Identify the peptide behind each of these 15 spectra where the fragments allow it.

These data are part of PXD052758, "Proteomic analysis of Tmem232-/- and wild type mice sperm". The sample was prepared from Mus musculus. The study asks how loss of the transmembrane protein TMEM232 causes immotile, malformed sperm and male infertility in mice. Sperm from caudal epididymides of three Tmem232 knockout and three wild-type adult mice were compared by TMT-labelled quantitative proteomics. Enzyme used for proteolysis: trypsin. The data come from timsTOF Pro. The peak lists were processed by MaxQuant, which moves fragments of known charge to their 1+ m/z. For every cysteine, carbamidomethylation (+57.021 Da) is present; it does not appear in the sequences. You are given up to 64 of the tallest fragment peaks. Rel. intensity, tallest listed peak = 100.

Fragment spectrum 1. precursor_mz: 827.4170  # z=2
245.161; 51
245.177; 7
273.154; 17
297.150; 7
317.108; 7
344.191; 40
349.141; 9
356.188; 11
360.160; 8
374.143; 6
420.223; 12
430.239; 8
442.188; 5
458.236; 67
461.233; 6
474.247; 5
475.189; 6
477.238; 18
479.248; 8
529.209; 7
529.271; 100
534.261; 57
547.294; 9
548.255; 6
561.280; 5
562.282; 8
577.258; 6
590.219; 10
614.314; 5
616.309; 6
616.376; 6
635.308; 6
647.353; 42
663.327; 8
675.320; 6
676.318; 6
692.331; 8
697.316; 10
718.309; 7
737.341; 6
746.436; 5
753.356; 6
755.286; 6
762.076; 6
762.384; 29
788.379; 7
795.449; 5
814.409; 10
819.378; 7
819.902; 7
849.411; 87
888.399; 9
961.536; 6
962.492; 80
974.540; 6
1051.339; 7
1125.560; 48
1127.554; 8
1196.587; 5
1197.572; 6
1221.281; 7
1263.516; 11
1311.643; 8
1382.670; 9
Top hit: (+26)-VFANAYLSDLGGCIK
Posterior probability: 0.90
Organism: Mus musculus; Precursor neutral mass: 1652.819 Da; Order not fixed by the main ion series: V1-F2, C13-K15
Annotated peaks: 529.271 is b(5), 849.411 is y(8), 962.492 is y(9), 458.236 is b(4), 534.261 is y(5), 245.161 is a(2), 1125.560 is y(10), 647.353 is y(6), 344.191 is b(3), 762.384 is y(7), 477.238 is y(4), 273.154 is b(2), 420.223 is y(3), 430.239 is a(4), 692.331 is b(6), 788.379 is b(7)-17, 675.320 is b(6)-17, 1196.587 is y(11)

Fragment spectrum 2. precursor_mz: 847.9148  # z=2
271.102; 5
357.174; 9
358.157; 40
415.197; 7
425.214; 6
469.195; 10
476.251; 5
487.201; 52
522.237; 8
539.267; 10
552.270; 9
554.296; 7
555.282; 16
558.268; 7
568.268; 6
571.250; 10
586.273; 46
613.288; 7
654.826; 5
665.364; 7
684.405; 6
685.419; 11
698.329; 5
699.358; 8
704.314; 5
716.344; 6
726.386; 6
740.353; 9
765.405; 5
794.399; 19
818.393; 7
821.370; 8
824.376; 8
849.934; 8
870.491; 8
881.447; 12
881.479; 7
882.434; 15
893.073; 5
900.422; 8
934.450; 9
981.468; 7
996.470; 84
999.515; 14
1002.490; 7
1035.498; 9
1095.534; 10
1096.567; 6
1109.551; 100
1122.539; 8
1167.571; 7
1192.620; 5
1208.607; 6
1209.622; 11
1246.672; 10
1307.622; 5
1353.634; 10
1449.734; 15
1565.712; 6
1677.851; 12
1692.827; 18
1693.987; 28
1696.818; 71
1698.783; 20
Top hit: DLEEVLN(deam)SELSGNFK
Posterior probability: 0.90
Organism: Mus musculus; Precursor neutral mass: 1693.815 Da; Order not fixed by the main ion series: D1-E3, S11-K15
Annotated peaks: 1109.551 is y(10), 996.470 is y(9), 487.201 is b(4), 586.273 is b(5), 358.157 is b(3), 794.399 is y(7), 555.282 is y(10)^2, 881.447 is y(8), 469.195 is b(4)-18, 552.270 is y(5), 699.358 is b(6), 665.364 is y(6), 568.268 is b(5)-18, 1208.607 is y(11)

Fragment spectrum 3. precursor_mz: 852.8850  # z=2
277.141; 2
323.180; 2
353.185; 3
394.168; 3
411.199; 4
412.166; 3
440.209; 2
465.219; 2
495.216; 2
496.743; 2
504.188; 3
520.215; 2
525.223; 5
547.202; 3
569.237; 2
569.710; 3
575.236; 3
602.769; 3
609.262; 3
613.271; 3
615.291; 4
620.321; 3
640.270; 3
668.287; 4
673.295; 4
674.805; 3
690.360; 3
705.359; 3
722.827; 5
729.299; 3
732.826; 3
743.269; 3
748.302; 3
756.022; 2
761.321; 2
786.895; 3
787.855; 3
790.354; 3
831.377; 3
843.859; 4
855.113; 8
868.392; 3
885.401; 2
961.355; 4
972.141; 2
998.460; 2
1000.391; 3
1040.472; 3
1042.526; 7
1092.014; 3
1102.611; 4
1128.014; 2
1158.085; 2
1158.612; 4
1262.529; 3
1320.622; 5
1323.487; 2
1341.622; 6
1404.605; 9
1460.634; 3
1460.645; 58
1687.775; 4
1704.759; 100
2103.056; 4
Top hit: MLPTYVCATPDGTEK with a sodium ion in place of a proton (+21.982 Da) (unlocalised)
Posterior probability: 0.35
Precursor neutral mass: 1703.755 Da
Annotated peaks: 1704.759 is precursor, 673.295 is y(12)-18^2, 668.287 is y(6), 1000.391 is y(9), 1460.634 is y(13), 705.359 is b(6), 1262.529 is y(11)

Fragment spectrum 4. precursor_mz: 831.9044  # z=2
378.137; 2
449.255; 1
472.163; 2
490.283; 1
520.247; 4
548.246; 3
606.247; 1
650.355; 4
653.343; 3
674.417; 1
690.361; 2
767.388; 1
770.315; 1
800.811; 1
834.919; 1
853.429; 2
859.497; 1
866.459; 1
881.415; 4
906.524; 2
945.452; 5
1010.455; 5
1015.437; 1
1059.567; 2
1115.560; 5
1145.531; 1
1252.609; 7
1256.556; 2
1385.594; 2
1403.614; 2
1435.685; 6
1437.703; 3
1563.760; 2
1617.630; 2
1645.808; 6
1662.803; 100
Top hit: (pyro)-ELGEHGLYEYTELK
Posterior probability: 0.35
Precursor neutral mass: 1661.794 Da
Annotated peaks: 1662.803 is precursor, 1252.609 is y(10), 1115.560 is y(9), 1010.455 is b(9), 945.452 is y(7), 520.247 is a(5), 881.415 is b(8), 548.246 is b(5), 653.343 is y(5), 1256.556 is b(11)-18, 1403.614 is b(12), 1385.594 is b(12)-18, 490.283 is y(4), 767.388 is y(13)-18^2

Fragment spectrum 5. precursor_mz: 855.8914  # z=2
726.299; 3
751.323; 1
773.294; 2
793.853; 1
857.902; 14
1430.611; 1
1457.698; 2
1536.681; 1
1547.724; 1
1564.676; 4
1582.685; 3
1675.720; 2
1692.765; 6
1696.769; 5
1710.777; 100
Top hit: YSQKEDKYEEEIK plus a sodium ion in place of a proton (+21.982 Da), site not determined
Posterior probability: 0.40
Precursor neutral mass: 1709.768 Da
Annotated peaks: 1710.777 is precursor, 1564.676 is b(12), 726.299 is b(11)^2, 1547.724 is y(12), 751.323 is b(6), 1536.681 is a(12)

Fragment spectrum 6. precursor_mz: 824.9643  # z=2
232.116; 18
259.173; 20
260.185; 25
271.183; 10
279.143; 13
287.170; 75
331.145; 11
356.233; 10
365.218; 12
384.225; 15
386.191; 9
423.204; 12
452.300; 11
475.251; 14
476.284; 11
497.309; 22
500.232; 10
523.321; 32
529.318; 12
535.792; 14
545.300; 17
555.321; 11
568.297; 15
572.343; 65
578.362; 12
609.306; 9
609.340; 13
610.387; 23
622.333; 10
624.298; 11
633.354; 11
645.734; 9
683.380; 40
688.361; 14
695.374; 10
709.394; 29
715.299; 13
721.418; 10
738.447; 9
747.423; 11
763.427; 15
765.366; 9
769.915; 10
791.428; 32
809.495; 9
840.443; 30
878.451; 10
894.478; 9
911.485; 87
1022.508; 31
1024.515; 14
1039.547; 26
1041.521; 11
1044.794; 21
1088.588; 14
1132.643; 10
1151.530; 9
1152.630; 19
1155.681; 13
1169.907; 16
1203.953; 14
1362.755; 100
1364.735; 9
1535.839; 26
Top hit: (+26)-LFPLIQAMHPSLAGK
Posterior probability: 0.85
Organism: Mus musculus; Precursor neutral mass: 1647.914 Da; Order not fixed by the main ion series: L1-F2, P10-K15
Annotated peaks: 1362.755 is y(13), 911.485 is y(9), 287.170 is b(2), 572.343 is y(6), 523.321 is PLIQA internal, 1022.508 is y(10)-17, 840.443 is y(8), 709.394 is y(7), 1039.547 is y(10), 610.387 is b(5), 497.309 is b(4), 1152.630 is y(11), 384.225 is b(3), 568.297 is y(11)-17^2, 331.145 is QAM internal, 555.321 is y(6)-17, 633.354 is y(12)^2, 622.333 is b(11)-18^2, 721.418 is b(6)-17, 356.233 is a(3), 809.495 is b(7), 738.447 is b(6)

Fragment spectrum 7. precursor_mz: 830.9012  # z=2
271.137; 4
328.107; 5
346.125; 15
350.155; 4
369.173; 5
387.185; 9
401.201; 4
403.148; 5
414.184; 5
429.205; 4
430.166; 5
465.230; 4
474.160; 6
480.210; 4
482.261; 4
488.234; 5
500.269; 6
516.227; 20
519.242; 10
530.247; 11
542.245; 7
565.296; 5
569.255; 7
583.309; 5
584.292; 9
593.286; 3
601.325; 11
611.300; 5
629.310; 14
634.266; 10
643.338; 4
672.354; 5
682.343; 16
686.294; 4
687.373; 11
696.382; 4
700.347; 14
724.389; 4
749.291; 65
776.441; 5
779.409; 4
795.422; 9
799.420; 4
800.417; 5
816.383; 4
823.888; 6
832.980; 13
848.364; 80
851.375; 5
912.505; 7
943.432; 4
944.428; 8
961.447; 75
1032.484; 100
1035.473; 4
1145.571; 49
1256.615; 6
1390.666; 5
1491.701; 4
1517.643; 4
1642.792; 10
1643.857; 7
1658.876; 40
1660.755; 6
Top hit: GLTDELALVDN(deam)NEEK
Posterior probability: 0.90
Close rivals: GLTDELALVDNN(deam)EEK (0.05)
Organism: Mus musculus; Precursor neutral mass: 1659.788 Da; Order not fixed by the main ion series: G1-D4, E13-K15
Annotated peaks (best match): 1032.484 is y(9), 848.364 is y(7), 961.447 is y(8), 749.291 is y(6), 1145.571 is y(10), 516.227 is b(5), 682.343 is b(7)-18, 346.125 is TDE internal, 629.310 is b(6), 700.347 is b(7), 634.266 is y(5), 519.242 is y(4), 387.185 is b(4), 795.422 is b(8)-18, 944.428 is y(8)-17, 912.505 is b(9), 1256.615 is b(12), 488.234 is a(5), 611.300 is b(6)-18, 672.354 is a(7), 369.173 is b(4)-18, 943.432 is y(8)-18

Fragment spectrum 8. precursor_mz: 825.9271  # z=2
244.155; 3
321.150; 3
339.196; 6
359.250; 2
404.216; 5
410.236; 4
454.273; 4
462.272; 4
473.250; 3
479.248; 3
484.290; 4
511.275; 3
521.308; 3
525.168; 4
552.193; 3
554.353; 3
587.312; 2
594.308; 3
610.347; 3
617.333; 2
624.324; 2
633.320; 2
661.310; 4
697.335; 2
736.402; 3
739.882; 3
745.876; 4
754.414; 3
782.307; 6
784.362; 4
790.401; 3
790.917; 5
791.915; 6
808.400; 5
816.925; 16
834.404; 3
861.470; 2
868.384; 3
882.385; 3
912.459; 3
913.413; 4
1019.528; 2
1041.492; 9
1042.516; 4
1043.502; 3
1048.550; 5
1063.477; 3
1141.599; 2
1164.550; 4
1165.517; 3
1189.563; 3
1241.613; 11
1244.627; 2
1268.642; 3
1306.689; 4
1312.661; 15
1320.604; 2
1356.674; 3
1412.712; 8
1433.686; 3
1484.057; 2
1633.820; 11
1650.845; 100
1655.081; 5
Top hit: APAVATVGSICDLNLK and a sodium ion in place of a proton (+21.982 Da), position not fixed by the fragments
Posterior probability: 0.90
Organism: Mus musculus; Precursor neutral mass: 1649.840 Da
Annotated peaks: 1650.845 is precursor, 816.925 is precursor-18^2, 1312.661 is y(12), 1241.613 is y(11), 1041.492 is y(9), 339.196 is b(4), 1164.550 is b(12), 784.362 is y(6), 410.236 is b(5), 525.168 is CD(na)LN internal, 790.401 is y(15)^2, 610.347 is b(7), 511.275 is b(6), 754.414 is b(9), 736.402 is b(9)-18, 624.324 is y(5)

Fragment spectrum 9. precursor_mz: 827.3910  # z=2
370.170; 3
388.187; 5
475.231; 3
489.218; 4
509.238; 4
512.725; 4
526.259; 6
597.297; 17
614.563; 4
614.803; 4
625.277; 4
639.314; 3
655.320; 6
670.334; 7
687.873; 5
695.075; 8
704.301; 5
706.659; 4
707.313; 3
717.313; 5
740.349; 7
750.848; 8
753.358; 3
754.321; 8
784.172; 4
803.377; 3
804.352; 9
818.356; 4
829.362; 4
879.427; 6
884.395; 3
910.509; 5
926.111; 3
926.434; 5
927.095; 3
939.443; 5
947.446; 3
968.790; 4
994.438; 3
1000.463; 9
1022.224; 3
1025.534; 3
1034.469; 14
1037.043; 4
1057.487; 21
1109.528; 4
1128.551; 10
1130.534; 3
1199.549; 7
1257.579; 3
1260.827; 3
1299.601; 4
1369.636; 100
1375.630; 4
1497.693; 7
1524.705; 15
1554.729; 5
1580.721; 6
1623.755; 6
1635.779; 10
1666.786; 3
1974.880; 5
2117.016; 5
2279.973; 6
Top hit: VGQP(ox)GAAGPVSPMCPGR
Posterior probability: 0.75
Precursor neutral mass: 1652.767 Da
Annotated peaks: 1369.636 is y(14), 1057.487 is y(10), 597.297 is b(7), 1128.551 is y(11), 1000.463 is y(9), 804.352 is y(7), 1199.549 is y(12), 1497.693 is y(15), 740.349 is y(15)-18^2, 526.259 is b(6), 717.313 is y(6), 1554.729 is y(16), 489.218 is y(4), 509.238 is b(6)-17, 370.170 is QP(ox)GA internal

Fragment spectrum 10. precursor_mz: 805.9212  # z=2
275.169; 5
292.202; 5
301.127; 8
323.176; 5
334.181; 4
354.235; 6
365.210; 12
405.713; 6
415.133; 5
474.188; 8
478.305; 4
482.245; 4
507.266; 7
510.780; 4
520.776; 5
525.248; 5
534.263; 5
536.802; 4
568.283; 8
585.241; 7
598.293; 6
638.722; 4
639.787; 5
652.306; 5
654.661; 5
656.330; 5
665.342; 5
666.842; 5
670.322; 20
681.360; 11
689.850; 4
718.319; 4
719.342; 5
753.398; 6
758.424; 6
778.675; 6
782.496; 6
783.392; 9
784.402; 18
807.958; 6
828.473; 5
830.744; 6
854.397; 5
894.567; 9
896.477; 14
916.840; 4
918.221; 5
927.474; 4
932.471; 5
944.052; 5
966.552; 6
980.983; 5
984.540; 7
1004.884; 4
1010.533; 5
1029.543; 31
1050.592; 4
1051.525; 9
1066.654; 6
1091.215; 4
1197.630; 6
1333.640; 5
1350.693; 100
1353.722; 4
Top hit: FLPGWNLIYTMQK
Posterior probability: 0.99
Organism: Mus musculus; Precursor neutral mass: 1609.828 Da; Order not fixed by the main ion series: F1-L2, P3-W5, T10-M11, Q12-K13
Annotated peaks: 1350.693 is y(11), 670.322 is y(5), 896.477 is y(7), 783.392 is y(6), 568.283 is PGWNL internal, 507.266 is y(4), 275.169 is y(2), 652.306 is y(5)-18, 1010.533 is y(8), 1333.640 is y(11)-17, 666.842 is y(11)-18^2

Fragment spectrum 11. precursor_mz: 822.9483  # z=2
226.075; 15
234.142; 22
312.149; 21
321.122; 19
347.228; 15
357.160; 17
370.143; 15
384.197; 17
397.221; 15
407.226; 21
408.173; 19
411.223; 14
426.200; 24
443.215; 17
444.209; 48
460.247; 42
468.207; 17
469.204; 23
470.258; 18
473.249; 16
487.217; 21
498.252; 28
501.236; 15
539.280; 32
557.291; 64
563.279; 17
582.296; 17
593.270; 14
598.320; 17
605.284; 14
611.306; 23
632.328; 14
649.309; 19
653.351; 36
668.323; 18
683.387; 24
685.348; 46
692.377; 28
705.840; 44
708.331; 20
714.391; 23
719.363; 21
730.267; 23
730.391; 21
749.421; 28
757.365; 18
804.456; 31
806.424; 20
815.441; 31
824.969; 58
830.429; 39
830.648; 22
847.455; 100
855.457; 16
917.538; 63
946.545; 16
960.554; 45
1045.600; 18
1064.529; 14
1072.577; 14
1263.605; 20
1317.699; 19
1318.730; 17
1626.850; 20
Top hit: SLQDLQLTNNK(carb)ISK
Posterior probability: 0.35
Precursor neutral mass: 1643.882 Da
Annotated peaks: 847.455 is y(7), 557.291 is b(5), 444.209 is b(4), 685.348 is b(6), 960.554 is y(8), 830.429 is y(7)-17, 539.280 is b(5)-18, 426.200 is b(4)-18, 714.391 is y(12)-17^2, 234.142 is y(2), 470.258 is LQDL internal, 668.323 is b(6)-17, 501.236 is TNNK(carb) internal, 347.228 is y(3)

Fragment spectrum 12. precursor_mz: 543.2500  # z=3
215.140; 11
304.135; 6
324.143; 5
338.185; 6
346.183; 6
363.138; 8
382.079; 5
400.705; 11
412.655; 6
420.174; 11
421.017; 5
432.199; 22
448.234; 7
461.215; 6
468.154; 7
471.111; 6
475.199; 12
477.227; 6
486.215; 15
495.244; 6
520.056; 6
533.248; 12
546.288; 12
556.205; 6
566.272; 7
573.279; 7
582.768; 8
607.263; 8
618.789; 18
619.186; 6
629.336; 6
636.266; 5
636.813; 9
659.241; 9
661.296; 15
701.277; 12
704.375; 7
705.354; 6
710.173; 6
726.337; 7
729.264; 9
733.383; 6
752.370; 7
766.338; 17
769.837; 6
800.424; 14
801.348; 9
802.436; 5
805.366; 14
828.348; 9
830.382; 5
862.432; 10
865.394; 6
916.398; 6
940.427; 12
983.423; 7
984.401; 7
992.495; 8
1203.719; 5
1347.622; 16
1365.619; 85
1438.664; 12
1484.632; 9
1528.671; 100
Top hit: VYEEDAVPGLTPCR with a sodium ion in place of a proton (+21.982 Da) (unlocalised)
Posterior probability: 0.90
Organism: Mus musculus; Precursor neutral mass: 1626.728 Da
Annotated peaks: 1528.671 is y(13), 1365.619 is y(12), 432.199 is y(3), 618.789 is y(11)^2, 1347.622 is y(12)-18, 533.248 is y(4), 701.277 is a(6), 400.705 is y(7)^2, 828.348 is b(7), 729.264 is b(6)

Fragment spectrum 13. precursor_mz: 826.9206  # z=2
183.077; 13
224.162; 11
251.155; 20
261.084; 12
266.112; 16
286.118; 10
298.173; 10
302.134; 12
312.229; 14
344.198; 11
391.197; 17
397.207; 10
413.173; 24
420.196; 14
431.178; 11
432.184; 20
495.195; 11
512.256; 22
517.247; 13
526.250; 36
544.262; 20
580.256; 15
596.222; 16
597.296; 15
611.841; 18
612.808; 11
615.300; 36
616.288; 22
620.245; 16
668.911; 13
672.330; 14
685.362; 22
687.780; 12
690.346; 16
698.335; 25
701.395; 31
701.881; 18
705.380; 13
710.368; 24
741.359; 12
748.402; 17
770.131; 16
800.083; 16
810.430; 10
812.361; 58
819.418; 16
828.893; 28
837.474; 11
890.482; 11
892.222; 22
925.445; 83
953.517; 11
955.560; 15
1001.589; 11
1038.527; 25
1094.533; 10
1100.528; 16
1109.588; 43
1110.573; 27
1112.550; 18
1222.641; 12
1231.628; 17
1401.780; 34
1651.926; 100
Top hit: EATEIAILNAN(deam)YMAK
Posterior probability: 0.50
Close rivals: EATEIAILN(deam)ANYMAK (0.35)
Organism: Mus musculus; Precursor neutral mass: 1651.827 Da
Annotated peaks (best match): 925.445 is y(8), 812.361 is y(7), 615.300 is b(6), 526.250 is b(5)-18, 1038.527 is y(9), 413.173 is b(4)-18, 710.368 is b(7)-18, 512.256 is y(4), 544.262 is b(5), 597.296 is b(6)-18, 183.077 is b(2)-18, 1222.641 is y(11), 302.134 is b(3), 431.178 is b(4)

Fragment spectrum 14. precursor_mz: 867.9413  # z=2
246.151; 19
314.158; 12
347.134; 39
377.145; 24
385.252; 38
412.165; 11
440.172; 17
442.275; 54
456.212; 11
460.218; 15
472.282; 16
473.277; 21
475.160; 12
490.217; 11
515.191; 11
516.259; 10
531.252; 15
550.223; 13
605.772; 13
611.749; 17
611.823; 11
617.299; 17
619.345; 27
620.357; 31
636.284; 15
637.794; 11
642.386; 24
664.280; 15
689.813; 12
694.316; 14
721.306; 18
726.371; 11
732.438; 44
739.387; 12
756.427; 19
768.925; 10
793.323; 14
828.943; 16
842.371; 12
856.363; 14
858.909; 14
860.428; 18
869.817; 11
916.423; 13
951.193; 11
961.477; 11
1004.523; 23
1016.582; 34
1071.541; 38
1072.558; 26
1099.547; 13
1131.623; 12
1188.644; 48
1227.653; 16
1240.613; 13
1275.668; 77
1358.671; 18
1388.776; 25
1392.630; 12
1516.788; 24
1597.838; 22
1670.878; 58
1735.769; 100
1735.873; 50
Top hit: M(ox)AQLSGN(deam)GNILFSPIR
Posterior probability: 0.98
Organism: Mus musculus; Precursor neutral mass: 1733.868 Da; Order not fixed by the main ion series: M1-A2, G8-I10, P14-R16
Annotated peaks: 1275.668 is y(12), 1188.644 is y(11), 732.438 is y(6), 347.134 is b(3), 385.252 is y(3), 1016.582 is y(9), 619.345 is y(5), 1388.776 is y(13), 1516.788 is y(14), 472.282 is y(4), 460.218 is b(4), 1131.623 is y(10)

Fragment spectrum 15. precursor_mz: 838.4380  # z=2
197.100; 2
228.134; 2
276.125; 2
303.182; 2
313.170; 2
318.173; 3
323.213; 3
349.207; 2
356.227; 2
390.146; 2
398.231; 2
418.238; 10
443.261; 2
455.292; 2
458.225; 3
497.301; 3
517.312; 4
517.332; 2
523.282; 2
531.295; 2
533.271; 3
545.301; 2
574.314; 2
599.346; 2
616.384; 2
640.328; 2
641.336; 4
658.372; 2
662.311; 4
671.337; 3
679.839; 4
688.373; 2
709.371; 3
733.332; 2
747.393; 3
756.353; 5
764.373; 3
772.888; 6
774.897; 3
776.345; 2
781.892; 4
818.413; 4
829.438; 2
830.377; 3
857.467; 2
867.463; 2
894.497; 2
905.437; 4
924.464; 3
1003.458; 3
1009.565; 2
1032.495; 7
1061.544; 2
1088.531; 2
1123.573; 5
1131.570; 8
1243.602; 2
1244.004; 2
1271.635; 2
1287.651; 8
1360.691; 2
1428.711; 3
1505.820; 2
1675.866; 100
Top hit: LGFAGVVQEISFGTTK with a sodium ion in place of a proton (+21.982 Da) (unlocalised)
Posterior probability: 0.90
Organism: Mus musculus; Precursor neutral mass: 1674.861 Da
Annotated peaks: 1675.866 is precursor, 1131.570 is y(10), 1287.651 is y(12), 1032.495 is y(9), 772.888 is y(15)-18^2, 1123.573 is b(11), 781.892 is y(15)^2, 671.337 is y(13)-17^2, 1428.711 is b(14), 228.134 is AGV internal, 349.207 is y(3), 640.328 is y(6)